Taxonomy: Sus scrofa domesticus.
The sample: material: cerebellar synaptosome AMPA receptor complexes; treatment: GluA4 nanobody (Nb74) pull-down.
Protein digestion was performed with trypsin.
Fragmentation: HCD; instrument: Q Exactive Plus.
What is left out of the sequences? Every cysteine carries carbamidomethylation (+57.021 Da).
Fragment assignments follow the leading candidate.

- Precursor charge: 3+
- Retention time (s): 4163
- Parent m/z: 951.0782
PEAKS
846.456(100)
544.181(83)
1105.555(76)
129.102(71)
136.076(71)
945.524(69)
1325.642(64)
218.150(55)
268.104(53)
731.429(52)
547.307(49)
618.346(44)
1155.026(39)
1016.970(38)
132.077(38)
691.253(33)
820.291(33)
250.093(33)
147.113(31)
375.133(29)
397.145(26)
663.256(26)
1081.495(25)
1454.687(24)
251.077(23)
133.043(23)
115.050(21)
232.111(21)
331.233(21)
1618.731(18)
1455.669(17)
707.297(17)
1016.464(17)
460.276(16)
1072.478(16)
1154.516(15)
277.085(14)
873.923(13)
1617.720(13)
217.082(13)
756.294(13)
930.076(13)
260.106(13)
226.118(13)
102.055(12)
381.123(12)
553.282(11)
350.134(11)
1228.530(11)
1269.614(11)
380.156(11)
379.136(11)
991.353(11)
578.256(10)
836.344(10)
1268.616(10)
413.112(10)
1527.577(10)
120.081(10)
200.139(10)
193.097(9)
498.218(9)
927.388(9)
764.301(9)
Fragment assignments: imm. E = 102.055; imm. F = 120.081; y1-18 = 129.102; imm. C(cam) = 133.043; imm. Y = 136.076; y1 = 147.113; y2-18 = 200.139; internal-SE = 217.082; y2 = 218.150; internal-CV-28 = 232.111; b2-18 = 250.093; b2-17 = 251.077; internal-CV = 260.106; b2 = 268.104; internal-EM[+15.9949] = 277.085; y3 = 331.233; internal-YEG = 350.134; internal-CVD = 375.133; b3-18 = 379.136; internal-GYC = 381.123; b3 = 397.145; y4 = 460.276; b4 = 544.181; y5 = 547.307; y10^2+ = 553.282; y6 = 618.346; a5 = 663.256; b5 = 691.253; y7 = 731.429; b6-64 = 756.294; b6 = 820.291; y8 = 846.456; y9 = 945.524; b8 = 991.353; y18^2+ = 1016.464; y18^2+ M+1 = 1016.970; y19-17^2+ = 1072.478; y10 = 1105.555; y20^2+ = 1154.516; y20^2+ M+1 = 1155.026; y11 = 1268.616; y11 M+1 = 1269.614; y12 = 1325.642; y13 = 1454.687
Leading candidate: NH[+15.9949]EM[+15.9949]FEGNDKYEGYCVDLASEIAK (prob. 75%); alternatively anything else (prob. 25%)
Observed mass: 2850.213 Da